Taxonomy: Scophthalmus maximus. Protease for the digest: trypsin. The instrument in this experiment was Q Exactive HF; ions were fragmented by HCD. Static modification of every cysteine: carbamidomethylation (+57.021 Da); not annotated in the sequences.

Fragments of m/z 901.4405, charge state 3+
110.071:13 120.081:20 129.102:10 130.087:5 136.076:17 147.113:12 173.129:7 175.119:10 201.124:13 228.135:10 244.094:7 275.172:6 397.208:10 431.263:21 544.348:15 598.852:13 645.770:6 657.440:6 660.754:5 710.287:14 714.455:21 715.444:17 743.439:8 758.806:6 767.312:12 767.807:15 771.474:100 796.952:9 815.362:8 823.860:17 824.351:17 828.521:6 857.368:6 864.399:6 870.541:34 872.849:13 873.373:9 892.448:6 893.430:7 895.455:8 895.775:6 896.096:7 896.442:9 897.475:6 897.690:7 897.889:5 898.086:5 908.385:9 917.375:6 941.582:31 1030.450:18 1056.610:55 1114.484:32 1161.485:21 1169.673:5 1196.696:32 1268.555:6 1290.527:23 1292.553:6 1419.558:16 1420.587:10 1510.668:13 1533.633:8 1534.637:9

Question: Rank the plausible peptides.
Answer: VTNDAREDEMEENLDAVGGIIGNLK
Certainty: almost certain, 99%

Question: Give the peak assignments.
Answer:
ion	m/z
y1+ +K	147.113
y4+ +GNL	431.263
y5+ +I	544.348
y6+ +I	657.440
y7+ +G	714.455
y8+ +G	771.474
y9+ +V	870.541
y10+ +A	941.582
y11+ +D	1056.610
b2+ +VT	201.124
b9+	1030.450
b10+ +M	1161.485
b11+ +E	1290.527
b11++	645.770
b12+ +E	1419.558
b12++	710.287
b13+ +N	1533.633
b13++	767.312
b14++ +L	823.860
y1-H2O+	129.102
y1-NH3+	130.087
y17-H2O++	892.448
b13-NH3++	758.806
b15-NH3++	872.849
b16-NH3++	908.385
a2+	173.129
prec-NH3+++	895.775
internal NL	228.135
internal EN	244.094
b13+ 13C	1534.637